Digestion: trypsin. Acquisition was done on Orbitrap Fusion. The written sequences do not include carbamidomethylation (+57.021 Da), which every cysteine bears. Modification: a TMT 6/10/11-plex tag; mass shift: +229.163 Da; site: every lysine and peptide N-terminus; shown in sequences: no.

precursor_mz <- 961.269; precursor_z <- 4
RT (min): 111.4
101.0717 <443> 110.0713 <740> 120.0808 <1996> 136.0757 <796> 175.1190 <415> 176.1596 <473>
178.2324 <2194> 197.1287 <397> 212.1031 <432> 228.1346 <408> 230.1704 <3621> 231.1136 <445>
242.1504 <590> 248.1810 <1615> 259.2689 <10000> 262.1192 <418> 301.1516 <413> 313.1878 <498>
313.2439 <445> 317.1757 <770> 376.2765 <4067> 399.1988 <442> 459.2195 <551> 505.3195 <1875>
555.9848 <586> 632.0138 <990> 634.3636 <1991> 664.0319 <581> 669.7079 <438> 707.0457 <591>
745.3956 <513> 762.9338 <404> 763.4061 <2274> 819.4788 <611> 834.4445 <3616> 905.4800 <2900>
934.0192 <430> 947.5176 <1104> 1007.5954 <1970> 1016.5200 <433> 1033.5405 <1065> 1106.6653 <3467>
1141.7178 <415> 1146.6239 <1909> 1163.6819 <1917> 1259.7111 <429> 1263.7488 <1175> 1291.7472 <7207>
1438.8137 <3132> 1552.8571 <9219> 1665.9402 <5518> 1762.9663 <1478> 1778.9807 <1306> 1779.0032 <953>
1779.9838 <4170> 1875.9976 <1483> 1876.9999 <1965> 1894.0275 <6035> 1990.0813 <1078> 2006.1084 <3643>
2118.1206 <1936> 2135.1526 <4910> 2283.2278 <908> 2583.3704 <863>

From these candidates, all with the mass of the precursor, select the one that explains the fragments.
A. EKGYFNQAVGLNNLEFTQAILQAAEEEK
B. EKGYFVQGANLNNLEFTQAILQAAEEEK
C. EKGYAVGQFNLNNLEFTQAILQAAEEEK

Candidate C. The matched b and y ions number 16 for A, 17 for B and 21 for C.

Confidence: 99%
Peaks accounted for:
m/z 1552.8571: b10
m/z 1291.7472: b8
m/z 1894.0275: b13
m/z 1665.9402: b11
m/z 1779.9838: b12
m/z 376.2765: y1
m/z 230.1704: whole tag
m/z 834.4445: y5
m/z 1106.6653: b6
m/z 1438.8137: b9
m/z 905.4800: y6
m/z 763.4061: y4
m/z 120.0808: F immonium
m/z 634.3636: y3
m/z 1007.5954: b5
m/z 1876.9999: b13-NH3
m/z 1163.6819: b7
m/z 1146.6239: y8
m/z 505.3195: y2
m/z 1762.9663: b12-NH3
m/z 1263.7488: a8
m/z 947.5176: b13 2+
m/z 1990.0813: b14-NH3
m/z 1033.5405: y7
m/z 2283.2278: b16
m/z 2583.3704: b19
m/z 136.0757: Y immonium
m/z 242.1504: internal LQ
m/z 745.3956: y4-H2O
m/z 313.1878: internal QAI
m/z 101.0717: Q immonium
m/z 1016.5200: y7-NH3
m/z 1259.7111: y9
m/z 262.1192: internal FN
m/z 301.1516: internal TQA
m/z 228.1346: internal NL